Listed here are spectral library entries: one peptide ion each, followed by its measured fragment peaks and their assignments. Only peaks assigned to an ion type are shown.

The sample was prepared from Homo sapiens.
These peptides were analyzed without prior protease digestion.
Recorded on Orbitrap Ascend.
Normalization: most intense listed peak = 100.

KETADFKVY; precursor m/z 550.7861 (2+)
120.081  4 (imm. F)
136.076  10 (imm. Y)
182.082  12 (y(1))
240.135  7 (b(2)-H2O)
241.118  2 (b(2)-NH3)
258.146  3 (b(2))
276.171  6 (FK internal)
281.150  14 (y(2))
288.119  3 (TAD internal)
359.194  2 (b(3))
375.239  2 (FKV internal)
391.196  2 (DFK internal)
401.708  2 (b(7)-H2O^2+)
409.246  4 (y(3))
410.713  3 (b(7)^2+)
430.229  2 (b(4))
435.187  3 (TADF internal)
490.265  1 (DFKV internal)
527.246  3 (b(5)-H2O)
528.235  1 (b(5)-NH3)
541.780  4 (p-H2O^2+)
545.258  14 (b(5))
556.316  7 (y(4))
674.313  4 (b(6)-H2O)
675.299  1 (b(6)-NH3)
692.326  24 (b(6))
742.378  2 (y(6))
803.391  2 (b(7)-NH3)
820.420  34 (b(7))
843.425  13 (y(7))
891.494  13 (a(8))
901.481  27 (b(8)-H2O)
919.485  47 (b(8))
954.457  2 (y(8)-H2O)
972.469  12 (y(8))
1100.561  100 (p)
Assignment confidence: 99%

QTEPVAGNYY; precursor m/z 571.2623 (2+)
136.076  100 (imm. Y)
182.081  31 (y(1))
212.104  3 (b(2)-H2O)
213.087  4 (b(2)-NH3)
230.115  4 (b(2))
243.109  7 (AGN internal)
341.147  3 (b(3)-H2O)
345.146  14 (y(2))
359.157  5 (b(3))
406.173  4 (AGNY internal)
439.231  7 (PVAGN internal)
499.183  4 (y(4)-NH3)
537.268  9 (b(5)-H2O)
538.255  7 (b(5)-NH3)
555.280  9 (b(5))
602.293  3 (PVAGNY internal)
608.304  5 (b(6)-H2O)
626.318  7 (b(6))
683.337  9 (b(7))
779.372  9 (b(8)-H2O)
780.362  9 (b(8)-NH3)
797.381  29 (b(8))
942.430  5 (b(9)-H2O)
943.422  8 (b(9)-NH3)
960.444  5 (b(9))
Assignment confidence: 99%

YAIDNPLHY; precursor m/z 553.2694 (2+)
110.071  9 (imm. H)
136.076  100 (imm. Y)
182.081  3 (y(1))
201.124  4 (ID-CO internal)
207.113  84 (a(2))
229.119  4 (ID internal)
235.108  42 (b(2))
301.131  4 (y(2)-H2O)
319.140  36 (y(2))
343.163  4 (IDN internal)
348.203  5 (PLH internal)
440.214  4 (IDNP internal)
462.246  4 (NPLH internal)
529.279  28 (y(4))
626.291  5 (y(5)-NH3)
643.318  23 (y(5))
758.348  67 (y(6))
853.419  5 (y(7)-H2O)
871.433  97 (y(7))
942.467  49 (y(8))
Assignment confidence: 99%

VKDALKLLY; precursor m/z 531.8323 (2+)
136.076  26 (imm. Y)
182.081  32 (y(1))
295.165  13 (y(2))
300.155  4 (DAL internal)
315.167  2 (KDA internal)
343.199  5 (b(3))
355.272  5 (LKL internal)
426.308  4 (ALKL internal)
428.252  6 (KDAL internal)
468.353  2 (LKLL internal)
523.325  7 (p-NH3^2+)
527.321  4 (b(5))
536.345  9 (y(4))
649.430  4 (y(5))
720.463  11 (y(6))
750.492  5 (b(7)-H2O)
835.494  63 (y(7))
853.590  22 (a(8))
881.577  19 (b(8))
946.566  7 (y(8)-NH3)
963.587  72 (y(8))
1062.656  100 (p)
Assignment confidence: 99%